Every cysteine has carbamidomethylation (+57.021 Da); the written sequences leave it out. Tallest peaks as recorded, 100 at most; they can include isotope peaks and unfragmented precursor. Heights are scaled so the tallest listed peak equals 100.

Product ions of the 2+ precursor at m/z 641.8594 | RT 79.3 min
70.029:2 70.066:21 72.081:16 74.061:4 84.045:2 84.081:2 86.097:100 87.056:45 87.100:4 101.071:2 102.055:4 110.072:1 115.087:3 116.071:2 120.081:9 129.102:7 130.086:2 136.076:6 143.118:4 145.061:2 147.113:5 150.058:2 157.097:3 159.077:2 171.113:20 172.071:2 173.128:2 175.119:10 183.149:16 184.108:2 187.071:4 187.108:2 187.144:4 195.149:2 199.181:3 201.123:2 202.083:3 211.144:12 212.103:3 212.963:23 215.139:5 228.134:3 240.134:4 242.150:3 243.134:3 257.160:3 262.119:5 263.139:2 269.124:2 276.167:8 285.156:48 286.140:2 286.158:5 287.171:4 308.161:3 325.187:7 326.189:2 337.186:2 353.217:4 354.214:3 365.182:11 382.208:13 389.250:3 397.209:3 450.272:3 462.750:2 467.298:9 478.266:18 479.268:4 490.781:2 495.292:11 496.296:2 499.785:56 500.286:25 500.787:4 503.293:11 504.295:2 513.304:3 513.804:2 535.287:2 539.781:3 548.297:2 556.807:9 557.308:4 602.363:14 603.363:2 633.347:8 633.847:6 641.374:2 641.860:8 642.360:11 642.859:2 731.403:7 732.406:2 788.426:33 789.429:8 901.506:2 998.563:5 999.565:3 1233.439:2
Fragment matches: 175.119 is y(1) | 276.167 is y(2) | 389.250 is y(3) | 503.293 is y(4) | 602.363 is y(5) | 731.403 is y(6) | 788.426 is y(7) | 901.506 is y(8) | 998.563 is y(9) | 499.785 is y(9)++ | 556.807 is y(10)++ | 171.113 is b(2) | 285.156 is b(3) | 382.208 is b(4) | 495.292 is b(5) | 490.781 is y(9)-H2O++ | 548.297 is y(10)-NH3++ | 365.182 is b(4)-NH3 | 478.266 is b(5)-NH3 | 535.287 is b(6)-NH3 | 143.118 is a(2) | 257.160 is a(3) | 354.214 is a(4) | 467.298 is a(5) | 633.347 is precursor-NH3++ | 641.860 is precursor++ | 159.077 is int GE-CO | 172.071 is int GN | 183.149 is int PL-CO | 184.108 is int NP-CO | 187.071 is int GE | 187.144 is int LT-CO | 211.144 is int PL | 212.103 is int NP | 215.139 is int LT | 228.134 is int NL | 269.124 is int GNP | 286.140 is int GEV | 325.187 is int NPL | 397.209 is int PLGE | 70.066 is P immonium | 72.081 is V immonium | 74.061 is T immonium | 84.045 is E-H2O immonium | 86.097 is L/I immonium | 87.056 is N immonium | 102.055 is E immonium | 87.100 is L/I immonium M+1 | 286.158 is b(3) M+1 | 326.189 is int NPL M+1 | 479.268 is b(5)-NH3 M+1 | 496.296 is b(5) M+1 | 500.286 is y(9)++ M+1 | 500.787 is y(9)++ M+2 | 504.295 is y(4) M+1 | 557.308 is y(10)++ M+1 | 603.363 is y(5) M+1 | 633.847 is precursor-NH3++ M+1 | 642.360 is precursor++ M+1 | 642.859 is precursor++ M+2 | 732.406 is y(6) M+1 | 789.429 is y(7) M+1 | 999.565 is y(9) M+1
Matches:
#1 LGNPLGEVNLTR (prob. 0.99)
Error: +0.1 ppm
Source protein: L-lactate dehydrogenase (cytochrome) (CNAG_01229, J9VKD7)
Position in protein: 265-276
Stretches of unproven order: L1-G2

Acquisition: Organism of origin: Cryptococcus neoformans VNI. Conditions of this sample: strain: clinical isolate 2807 (VNI); material: cytoplasmic protein extract of yeast cells; medium: minimal medium. The digesting enzyme was trypsin. The mass spectrometer was Q Exactive HF.